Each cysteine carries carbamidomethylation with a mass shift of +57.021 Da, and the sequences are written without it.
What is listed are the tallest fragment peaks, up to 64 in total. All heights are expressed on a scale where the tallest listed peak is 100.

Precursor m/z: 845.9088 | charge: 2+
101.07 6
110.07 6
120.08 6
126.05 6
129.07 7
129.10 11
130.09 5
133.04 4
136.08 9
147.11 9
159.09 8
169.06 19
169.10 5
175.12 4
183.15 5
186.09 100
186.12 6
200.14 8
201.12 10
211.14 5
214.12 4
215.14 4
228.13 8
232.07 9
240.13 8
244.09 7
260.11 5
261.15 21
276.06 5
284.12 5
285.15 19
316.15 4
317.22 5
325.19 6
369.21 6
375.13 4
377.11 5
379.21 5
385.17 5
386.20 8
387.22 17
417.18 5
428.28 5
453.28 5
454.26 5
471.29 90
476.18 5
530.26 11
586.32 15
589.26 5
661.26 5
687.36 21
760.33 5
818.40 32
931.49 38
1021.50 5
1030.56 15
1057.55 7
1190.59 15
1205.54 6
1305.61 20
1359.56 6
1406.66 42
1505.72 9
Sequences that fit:
1. GQVTDCVLMTDPINK 99%
Chemical formula: C70H119N19O25S2
Calculated monoisotopic mass: 1689.8066 Da
Intensity explained: 76%
Bond coverage: 12 of 14
Fragment matches:
ion	m/z
b2	186.09
y4	471.29
y12	1406.66
y8	931.49
y7	818.40
y2	261.15
y6	687.36
y11	1305.61
b3	285.15
b2-NH3	169.06
y10	1190.59
y5	586.32
y9	1030.56
y1-H2O	129.10
VT internal	201.12
y13	1505.72
y1	147.11
QV internal	228.13
b4	386.20
QV-CO internal	200.14
immonium Q	101.07
PIN internal	325.19
PI internal	211.14
CV internal	260.11
b6	661.26
PI-CO internal	183.15
y4-NH3	454.26
b7	760.33
VTDC internal	476.18
y1-NH3	130.09
DC internal	276.06
y4-H2O	453.28
TDC internal	377.11
immonium C(cam)	133.04
DCV internal	375.13
VTD internal	316.15

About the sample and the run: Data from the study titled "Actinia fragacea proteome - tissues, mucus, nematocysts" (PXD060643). Organism(s): Actinia fragacea. Sample details: extract: SDT buffer protein extract, trypsin digest. The peptides result from digestion with trypsin. The mass spectrometer was Q Exactive HF.